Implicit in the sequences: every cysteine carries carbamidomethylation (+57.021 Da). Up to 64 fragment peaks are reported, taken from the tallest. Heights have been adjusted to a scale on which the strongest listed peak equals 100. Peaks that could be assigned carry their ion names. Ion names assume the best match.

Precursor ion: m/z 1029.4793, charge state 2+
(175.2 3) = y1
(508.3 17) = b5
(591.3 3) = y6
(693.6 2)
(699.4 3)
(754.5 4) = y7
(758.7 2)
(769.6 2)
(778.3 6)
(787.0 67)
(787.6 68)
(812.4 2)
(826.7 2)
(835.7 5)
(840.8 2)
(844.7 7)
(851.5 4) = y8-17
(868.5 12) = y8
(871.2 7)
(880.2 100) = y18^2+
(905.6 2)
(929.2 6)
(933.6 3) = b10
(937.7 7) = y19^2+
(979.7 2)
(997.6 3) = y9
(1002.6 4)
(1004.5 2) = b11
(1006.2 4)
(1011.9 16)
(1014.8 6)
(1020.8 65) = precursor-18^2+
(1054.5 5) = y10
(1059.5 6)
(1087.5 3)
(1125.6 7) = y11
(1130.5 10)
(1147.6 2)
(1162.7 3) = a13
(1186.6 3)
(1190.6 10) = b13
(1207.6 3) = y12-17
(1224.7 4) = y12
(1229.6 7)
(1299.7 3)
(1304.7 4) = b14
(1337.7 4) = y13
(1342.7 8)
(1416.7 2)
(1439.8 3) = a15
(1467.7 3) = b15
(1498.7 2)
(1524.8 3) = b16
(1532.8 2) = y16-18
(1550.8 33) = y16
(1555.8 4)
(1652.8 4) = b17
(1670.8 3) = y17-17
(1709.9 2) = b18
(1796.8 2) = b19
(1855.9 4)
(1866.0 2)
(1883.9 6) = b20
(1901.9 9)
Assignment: ALDADGGVLVAGENYGQGSSR, carrying a sodium ion in place of a proton (+21.982 Da) at an undetermined site, 0.90
Observed mass: 2056.944 Da

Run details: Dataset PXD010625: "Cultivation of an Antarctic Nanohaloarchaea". Conditions of this sample: run type: fraction series; organism: Candidatus Nanohaloarchaeum antarcticus with Halorubrum lacusprofundi (enrichment co-culture); material: cells (whole cell protein extract); extract: SDS-PAGE gel slice, in-gel trypsin digest; fraction: gel slice 95-175 kDa. For digestion, trypsin was used. The spectra were recorded on Orbitrap Fusion Lumos. Fragment tolerance: 0.5 m/z.